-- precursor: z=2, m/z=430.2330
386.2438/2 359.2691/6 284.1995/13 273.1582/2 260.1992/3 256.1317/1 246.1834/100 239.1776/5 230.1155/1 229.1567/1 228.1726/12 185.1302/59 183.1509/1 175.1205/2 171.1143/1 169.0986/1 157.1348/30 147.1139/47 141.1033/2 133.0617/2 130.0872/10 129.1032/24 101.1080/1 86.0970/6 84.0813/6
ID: none found
Precursor neutral mass: 858.451 Da

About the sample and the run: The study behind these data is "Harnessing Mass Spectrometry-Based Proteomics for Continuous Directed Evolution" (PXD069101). Sample species: Saccharomyces cerevisiae. Experimental condition: method: nano C18 LC, Orbitrap Fusion DDA, label-free. The protein sample was treated with trypsin for digestion. Dissociation method: HCD.